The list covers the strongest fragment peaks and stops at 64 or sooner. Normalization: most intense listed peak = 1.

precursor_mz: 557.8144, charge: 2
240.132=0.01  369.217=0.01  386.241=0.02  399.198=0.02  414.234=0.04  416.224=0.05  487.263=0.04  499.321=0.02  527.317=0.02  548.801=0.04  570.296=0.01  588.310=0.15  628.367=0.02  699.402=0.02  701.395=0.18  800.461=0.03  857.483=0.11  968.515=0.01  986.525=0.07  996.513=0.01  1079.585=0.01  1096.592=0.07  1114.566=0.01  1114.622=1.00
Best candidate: KEGVLTAPSGR (confident)
PTMs: none
Chemical formula: C47H83N15O16
Calculated mass: 1113.6142 Da
Error: +0.0 ppm
Bond coverage: 7 of 10
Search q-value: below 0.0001
From protein: Ferrous iron transport protein B (CCNA_00749, A0A0H3C5G5)
Residues: 53-63
Protein's organism: Caulobacter vibrioides
Precursor neutral mass: 1113.614 Da
Order not fixed by the main ion series: P8-R11
Explained peaks: 1114.622: precursor | 701.395: y7 | 588.310: y6 | 857.483: y9 | 986.525: y10 | 416.224: y4 | 487.263: y5 | 414.234: b4 | 800.461: y8 | 499.321: a5 | 527.317: b5 | 699.402: b7 | 399.198: y4-NH3 | 628.367: b6 | 386.241: a4 | 240.132: b2-H2O | 968.515: y10-H2O | 570.296: y6-H2O

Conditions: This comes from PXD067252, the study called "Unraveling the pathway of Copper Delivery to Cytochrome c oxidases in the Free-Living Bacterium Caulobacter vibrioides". The sample was obtained from Caulobacter vibrioides NA1000. Sample details: strain: NA1000; material: whole cells. Digested with trypsin. MS/MS acquired on timsTOF Pro.